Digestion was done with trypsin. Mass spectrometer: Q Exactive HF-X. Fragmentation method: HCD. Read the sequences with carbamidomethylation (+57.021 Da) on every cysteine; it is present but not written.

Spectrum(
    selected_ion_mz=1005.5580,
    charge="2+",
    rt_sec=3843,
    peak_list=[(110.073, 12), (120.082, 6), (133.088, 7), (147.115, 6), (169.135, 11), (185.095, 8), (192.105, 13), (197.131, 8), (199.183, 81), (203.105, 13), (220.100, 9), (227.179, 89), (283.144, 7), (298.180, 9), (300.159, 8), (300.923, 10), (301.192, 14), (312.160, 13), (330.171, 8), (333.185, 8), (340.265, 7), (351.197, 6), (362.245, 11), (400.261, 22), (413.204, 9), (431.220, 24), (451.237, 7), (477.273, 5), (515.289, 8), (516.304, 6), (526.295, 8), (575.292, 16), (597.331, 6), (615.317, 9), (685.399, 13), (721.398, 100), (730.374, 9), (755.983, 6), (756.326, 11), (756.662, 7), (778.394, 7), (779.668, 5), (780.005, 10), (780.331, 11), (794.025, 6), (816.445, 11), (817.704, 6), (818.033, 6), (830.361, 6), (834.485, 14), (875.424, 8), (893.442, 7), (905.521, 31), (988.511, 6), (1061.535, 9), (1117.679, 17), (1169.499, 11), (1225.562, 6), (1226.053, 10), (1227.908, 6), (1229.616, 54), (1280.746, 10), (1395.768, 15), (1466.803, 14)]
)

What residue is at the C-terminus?
Lysine, i.e. K.

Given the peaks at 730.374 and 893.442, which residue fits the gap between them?
Here the gap is 163.068, a match for tyrosine (Y) with its residue mass of 163.063.

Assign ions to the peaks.
721.398 (y6+), 905.521 (y8+), 431.220 (b4+), 1117.679 (y10+), 575.292 (int(PFDSK)), 1395.768 (y12+), 1466.803 (y13+), 834.485 (y7+), 203.105 (b2+), 312.160 (int(TLD-H2O)), 362.245 (y3+), 1280.746 (y11+), 413.204 (b4-H2O+), 298.180 (b3-H2O+), 730.374 (b7+), 330.171 (int(TLD)), 526.295 (b5-H2O+), 185.095 (b2-H2O+), 875.424 (b8-H2O+), 300.159 (int(DLA)), 893.442 (b8+), 147.115 (y1+), 988.511 (b9-H2O+), 597.331 (b6-H2O+), 120.082 (imm F), 477.273 (y4+)

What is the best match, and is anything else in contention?
TTLDLADYLVAIPFDSKK (prob. 99%)